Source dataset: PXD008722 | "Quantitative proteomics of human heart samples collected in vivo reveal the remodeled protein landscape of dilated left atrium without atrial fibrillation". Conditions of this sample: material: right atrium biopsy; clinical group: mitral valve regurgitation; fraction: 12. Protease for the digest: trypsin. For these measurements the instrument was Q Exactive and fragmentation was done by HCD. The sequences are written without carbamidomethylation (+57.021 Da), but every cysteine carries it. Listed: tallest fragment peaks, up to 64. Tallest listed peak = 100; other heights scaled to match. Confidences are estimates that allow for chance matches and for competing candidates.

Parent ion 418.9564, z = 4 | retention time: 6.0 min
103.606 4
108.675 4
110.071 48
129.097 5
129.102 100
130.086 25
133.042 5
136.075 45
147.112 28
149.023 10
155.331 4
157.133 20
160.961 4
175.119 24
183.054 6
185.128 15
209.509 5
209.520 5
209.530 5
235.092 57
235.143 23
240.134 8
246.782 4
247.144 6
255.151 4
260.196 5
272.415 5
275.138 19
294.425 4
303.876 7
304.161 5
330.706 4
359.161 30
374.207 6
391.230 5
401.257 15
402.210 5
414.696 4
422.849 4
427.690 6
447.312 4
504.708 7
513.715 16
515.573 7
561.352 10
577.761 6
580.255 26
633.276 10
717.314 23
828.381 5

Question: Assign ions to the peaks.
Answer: y1-H2O 129.10; immonium H 110.07; immonium Y 136.08; y5 2+ 359.16; y1 147.11; y4 580.26; y1-NH3 130.09; y5 717.31; b2-NH3 275.14; y8 2+ 513.72; y10-NH3 2+ 633.28; y12 3+ 515.57; y8-H2O 2+ 504.71; y9 2+ 577.76; y6 2+ 427.69; b3-NH3 374.21; immonium C(cam) 133.04; y2 260.20; b3 391.23; p-NH3 4+ 414.70

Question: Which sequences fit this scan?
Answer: KYVQKDGHHCCLK
ID confidence: very strong

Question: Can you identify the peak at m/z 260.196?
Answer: Ion y2 is the peak at m/z 260.196: the last 2 residues (LK), charge 1+.